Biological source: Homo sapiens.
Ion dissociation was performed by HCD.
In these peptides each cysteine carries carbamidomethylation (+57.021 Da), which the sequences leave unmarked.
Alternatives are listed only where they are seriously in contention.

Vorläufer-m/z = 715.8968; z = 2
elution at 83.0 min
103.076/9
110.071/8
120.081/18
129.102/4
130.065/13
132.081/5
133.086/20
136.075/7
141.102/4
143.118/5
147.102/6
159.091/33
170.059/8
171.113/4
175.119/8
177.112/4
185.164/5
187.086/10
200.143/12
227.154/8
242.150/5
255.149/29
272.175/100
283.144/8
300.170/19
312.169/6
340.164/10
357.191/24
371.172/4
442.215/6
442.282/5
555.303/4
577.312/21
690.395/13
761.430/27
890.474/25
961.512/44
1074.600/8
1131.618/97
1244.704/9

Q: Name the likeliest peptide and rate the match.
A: WIGLAEALGTLMR
Chance of being right: 0.99

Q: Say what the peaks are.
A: internal IG-CO 143.118; W immonium 159.091; internal IG 171.113; y1 175.119; internal GLA 242.150; a2 272.175; b2 300.170; b3 357.191; y5 577.312; y6 690.395; y7 761.430; y8 890.474; y9 961.512; y10 1074.600; y11 1131.618; y12 1244.704

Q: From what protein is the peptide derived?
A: D-3-phosphoglycerate dehydrogenase (PHGDH, O43175), residues 332 to 344.

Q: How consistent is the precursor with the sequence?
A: From the calculated m/z, 715.8949, an error of +2.7 ppm follows.

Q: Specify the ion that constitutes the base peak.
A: m/z: 272.175 | Ion: a2 | Description: the first 2 residues (WI), charge 1+, minus CO